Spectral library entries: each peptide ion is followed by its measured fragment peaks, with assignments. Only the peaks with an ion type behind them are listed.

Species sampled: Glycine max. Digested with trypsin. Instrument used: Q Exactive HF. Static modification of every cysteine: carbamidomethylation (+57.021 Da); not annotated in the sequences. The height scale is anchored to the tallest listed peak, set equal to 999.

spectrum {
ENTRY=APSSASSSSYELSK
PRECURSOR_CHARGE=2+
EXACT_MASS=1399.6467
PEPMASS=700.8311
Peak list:
Masse 1232.545 Int. 453 = y12
Masse 1145.516 Int. 285 = y11
Masse 1058.490 Int. 328 = y10
Masse 987.462 Int. 626 = y9
Masse 900.420 Int. 293 = y8
Masse 726.358 Int. 107 = y6
Masse 347.228 Int. 391 = y3
Masse 343.160 Int. 294 = b4
Masse 325.150 Int. 395 = b4-H2O
Masse 272.125 Int. 117 = PSS internal
Masse 256.129 Int. 185 = b3
Masse 254.114 Int. 166 = PSS-H2O internal
Masse 238.118 Int. 123 = b3-H2O
Masse 234.145 Int. 581 = y2
Masse 185.092 Int. 356 = PS internal
Masse 169.097 Int. 683 = b2
Masse 167.081 Int. 136 = PS-H2O internal
Masse 157.097 Int. 126 = PS-CO internal
Masse 147.113 Int. 389 = y1
Masse 141.102 Int. 999 = a2
Masse 136.076 Int. 489 = imm(Y)
Masse 130.086 Int. 127 = y1-NH3
Masse 129.102 Int. 463 = y1-H2O
}
Assignment confidence: 99%